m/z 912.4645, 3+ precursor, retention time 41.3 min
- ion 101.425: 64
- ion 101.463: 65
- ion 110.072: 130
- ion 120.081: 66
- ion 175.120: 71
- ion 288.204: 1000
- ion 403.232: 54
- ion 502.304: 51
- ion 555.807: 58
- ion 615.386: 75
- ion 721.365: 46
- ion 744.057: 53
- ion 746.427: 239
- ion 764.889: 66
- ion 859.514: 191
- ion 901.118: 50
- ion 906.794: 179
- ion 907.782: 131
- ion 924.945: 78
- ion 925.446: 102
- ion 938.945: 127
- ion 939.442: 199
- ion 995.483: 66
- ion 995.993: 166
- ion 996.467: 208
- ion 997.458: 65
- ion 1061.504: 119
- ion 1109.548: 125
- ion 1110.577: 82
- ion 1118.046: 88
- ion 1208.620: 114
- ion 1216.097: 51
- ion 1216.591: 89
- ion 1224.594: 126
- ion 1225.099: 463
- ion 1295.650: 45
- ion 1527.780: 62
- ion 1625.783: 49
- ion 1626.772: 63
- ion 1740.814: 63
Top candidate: FLMDRGFELVSGGTDNHLMLVDLR
How sure: 0.99
Formula: C120H191N33O36S2
Precursor mass error: +5.3 ppm
Matched intensity: 63%
Cleavages seen: 12 of 23
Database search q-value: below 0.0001
Neutral mass: 2734.372 Da
Residues the ladder does not order: F1-E8, G12-D15, N16-H17
Peak assignments:
ion	m/z
y1	175.120
y2	288.204
y3	403.232
y4	502.304
y5	615.386
y6	746.427
y7	859.514
y9^2	555.807
y14	1527.780
b8	996.467
b9	1109.548
b10	1208.620
b11	1295.650
b15	1625.783
b17^2	938.945
b18^2	995.483
b22^2	1224.594
p-NH3^3	906.794
Imm-H	110.072
Imm-F	120.081
b17^2 13C	939.442

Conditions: Sample species: Desulfofundulus sp. TPOSR. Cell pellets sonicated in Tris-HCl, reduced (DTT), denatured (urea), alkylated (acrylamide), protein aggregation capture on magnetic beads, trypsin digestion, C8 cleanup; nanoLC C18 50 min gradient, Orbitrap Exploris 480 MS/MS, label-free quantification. Conditions of this sample: strain: TPOSR (DSM 110707); genome: GCF_011393055.1; material: cells; treatment: lactate (20 mM) as electron donor; time: mid-exponential phase. The proteins underwent trypsin digestion. Fragmentation: HCD; instrument: Orbitrap Exploris 480.